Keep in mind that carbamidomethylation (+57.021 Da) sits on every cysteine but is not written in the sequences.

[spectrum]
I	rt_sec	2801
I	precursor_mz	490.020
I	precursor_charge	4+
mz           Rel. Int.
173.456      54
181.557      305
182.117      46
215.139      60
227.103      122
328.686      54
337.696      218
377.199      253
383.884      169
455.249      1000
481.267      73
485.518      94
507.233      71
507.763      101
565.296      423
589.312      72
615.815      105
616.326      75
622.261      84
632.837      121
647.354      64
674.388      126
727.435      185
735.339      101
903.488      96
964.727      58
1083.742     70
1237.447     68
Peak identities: y7 at 674.388, y7++ at 337.696, y10 at 903.488, y12++ at 565.296, y12+++ at 377.199, y13++ at 615.815, b7 at 727.435, y7-H2O++ at 328.686, y11-H2O++ at 507.763, parent-H2O++++ at 485.518
Proposed peptide: KALLATETPEASAPGTSGKK
ID confidence: 0.60
Competing matches: other (0.40)

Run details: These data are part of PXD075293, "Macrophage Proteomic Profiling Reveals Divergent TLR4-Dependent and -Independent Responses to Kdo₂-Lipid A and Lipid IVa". The sample comes from Mus musculus. Immortalized mouse bone-marrow-derived macrophages were stimulated with hexa-acylated Kdo2-lipid A or tetra-acylated lipid IVa extracellularly, by transfection, or by Pam3CSK4 priming followed by transfection (non-canonical inflammasome stimulation), and profiled by label-free proteomics. These runs are a pilot comparing acyloxyacyl hydrolase (AOAH) knockout and wild-type macrophages under double stimulation with Kdo2-lipid A. Sample details: strain: immortalized bone-marrow-derived macrophages (iBMDM); material: cells; genotype: AOAH knockout; treatment: Pam3CSK4 priming then transfected Kdo2-lipid A (double stimulation); time: 6 h priming then 24 h transfection. Proteins were subjected to digestion with trypsin. Fragmentation was carried out by HCD, with LTQ Orbitrap Elite as the instrument.